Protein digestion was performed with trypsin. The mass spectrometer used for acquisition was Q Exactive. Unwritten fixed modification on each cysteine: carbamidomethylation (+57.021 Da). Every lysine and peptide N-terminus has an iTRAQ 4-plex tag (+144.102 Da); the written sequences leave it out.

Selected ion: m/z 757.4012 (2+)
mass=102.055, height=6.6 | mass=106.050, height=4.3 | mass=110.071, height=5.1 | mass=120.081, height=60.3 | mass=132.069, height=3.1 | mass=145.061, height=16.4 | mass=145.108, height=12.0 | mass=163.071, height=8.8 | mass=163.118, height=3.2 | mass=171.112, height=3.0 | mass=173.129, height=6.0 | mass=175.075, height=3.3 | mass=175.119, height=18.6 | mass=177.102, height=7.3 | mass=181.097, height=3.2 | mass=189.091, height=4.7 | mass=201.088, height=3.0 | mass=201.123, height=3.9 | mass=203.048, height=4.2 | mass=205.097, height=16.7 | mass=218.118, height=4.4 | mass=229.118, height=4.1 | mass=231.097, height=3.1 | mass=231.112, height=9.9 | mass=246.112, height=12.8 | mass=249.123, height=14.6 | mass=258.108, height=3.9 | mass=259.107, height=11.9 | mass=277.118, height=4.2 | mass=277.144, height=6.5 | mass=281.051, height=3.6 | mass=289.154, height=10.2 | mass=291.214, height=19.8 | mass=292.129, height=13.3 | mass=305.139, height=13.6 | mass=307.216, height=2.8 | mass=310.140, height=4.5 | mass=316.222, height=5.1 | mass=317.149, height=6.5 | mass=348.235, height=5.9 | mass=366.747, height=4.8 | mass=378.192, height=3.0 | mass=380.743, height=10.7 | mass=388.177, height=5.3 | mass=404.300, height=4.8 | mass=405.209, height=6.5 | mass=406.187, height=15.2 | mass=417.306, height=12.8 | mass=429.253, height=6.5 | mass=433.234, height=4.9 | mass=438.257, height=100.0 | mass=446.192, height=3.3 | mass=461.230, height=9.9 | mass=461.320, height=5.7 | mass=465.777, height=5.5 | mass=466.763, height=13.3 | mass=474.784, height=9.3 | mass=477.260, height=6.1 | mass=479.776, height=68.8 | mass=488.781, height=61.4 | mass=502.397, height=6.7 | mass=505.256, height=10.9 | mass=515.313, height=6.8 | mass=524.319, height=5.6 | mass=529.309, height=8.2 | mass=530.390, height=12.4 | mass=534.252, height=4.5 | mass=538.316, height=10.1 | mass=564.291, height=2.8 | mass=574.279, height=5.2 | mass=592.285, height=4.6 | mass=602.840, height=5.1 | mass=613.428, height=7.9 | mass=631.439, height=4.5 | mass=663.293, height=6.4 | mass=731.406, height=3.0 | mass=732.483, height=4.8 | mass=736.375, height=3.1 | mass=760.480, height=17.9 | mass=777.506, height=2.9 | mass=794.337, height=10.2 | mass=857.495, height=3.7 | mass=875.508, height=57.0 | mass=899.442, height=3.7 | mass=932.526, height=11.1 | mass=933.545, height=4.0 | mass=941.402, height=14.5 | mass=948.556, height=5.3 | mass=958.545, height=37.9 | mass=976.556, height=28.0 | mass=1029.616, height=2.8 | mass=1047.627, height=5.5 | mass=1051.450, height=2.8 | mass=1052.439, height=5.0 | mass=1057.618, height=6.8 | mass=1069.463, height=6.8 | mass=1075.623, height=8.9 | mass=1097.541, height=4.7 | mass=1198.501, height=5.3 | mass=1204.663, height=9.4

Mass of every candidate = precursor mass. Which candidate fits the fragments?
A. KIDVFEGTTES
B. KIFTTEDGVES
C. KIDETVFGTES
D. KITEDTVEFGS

Answer: D (KITEDTVEFGS).

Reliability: confident
Peaks accounted for: 102.06: imm E, 106.05: y1, 120.08: imm F, 145.06: y2-H2O, 145.11: tag ion, 163.07: y2, 173.13: int. TV-CO, 177.10: int. FG-CO, 201.12: int. TV, 205.10: int. FG, 229.12: int. VE, 231.10: int. TE, 249.12: int. EF-CO, 259.11: int. EF-H2O, 277.12: int. EF, 292.13: y3-H2O, 310.14: y3, 417.31: b1, 429.25: b5-H2O++, 438.26: b5++, 479.78: b6-H2O++, 488.78: b6++, 502.40: a2, 529.31: b7-H2O++, 530.39: b2, 538.32: b7++, 602.84: b8++, 613.43: b3-H2O, 631.44: b3, 732.48: a4, 760.48: b4, 857.50: b5-H2O, 875.51: b5, 948.56: a6, 958.55: b6-H2O, 976.56: b6, 1047.63: a7, 1057.62: b7-H2O, 1075.62: b7, 1204.66: b8